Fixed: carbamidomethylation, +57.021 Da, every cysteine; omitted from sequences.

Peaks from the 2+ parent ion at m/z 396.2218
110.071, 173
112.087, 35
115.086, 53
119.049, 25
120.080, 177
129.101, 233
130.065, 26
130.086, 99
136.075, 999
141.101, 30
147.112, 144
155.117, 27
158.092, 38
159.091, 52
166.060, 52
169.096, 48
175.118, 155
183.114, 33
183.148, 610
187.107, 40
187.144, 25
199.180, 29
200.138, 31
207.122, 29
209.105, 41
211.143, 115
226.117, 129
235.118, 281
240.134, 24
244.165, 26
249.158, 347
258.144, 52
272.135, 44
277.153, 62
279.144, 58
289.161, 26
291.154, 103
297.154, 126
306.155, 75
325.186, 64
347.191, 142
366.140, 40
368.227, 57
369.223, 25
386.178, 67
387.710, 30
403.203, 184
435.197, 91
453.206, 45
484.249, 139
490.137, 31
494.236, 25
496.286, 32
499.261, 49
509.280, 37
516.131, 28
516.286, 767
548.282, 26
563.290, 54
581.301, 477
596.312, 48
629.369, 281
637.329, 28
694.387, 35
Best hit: PLPHAEK
Chance of being right: 0.99
Modifications: none; Precursor mass error: -5.9 ppm; Share of listed intensity explained: 45%; Protein match: Protein SPT2 homolog (SPTY2D1, Q68D10); Specificity: one end was not made by the enzyme; Order not fixed by the main ion series: none
Fragment ions: 110.071 imm(H) | 129.101 y1-H2O | 130.086 y1-NH3 | 147.112 y1 | 183.148 a2 | 211.143 b2 | 258.144 y2-H2O | 291.154 y5^2 | 306.155 internal-PHA | 347.191 y3 | 387.710 p-NH3^2 | 435.197 internal-PHAE | 484.249 y4 | 516.286 b5 | 563.290 y5-H2O | 581.301 y5 | 694.387 y6

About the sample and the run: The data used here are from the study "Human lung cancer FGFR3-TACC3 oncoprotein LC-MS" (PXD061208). The sample was prepared from Homo sapiens. Sample details: strain: A549; material: cell lysate immunoprecipitate; genotype: FGFR3 overexpression; extract: anti-FLAG immunoprecipitation. The protease used was trypsin. Peptides were fragmented with HCD and the spectra were recorded on Orbitrap Exploris 480.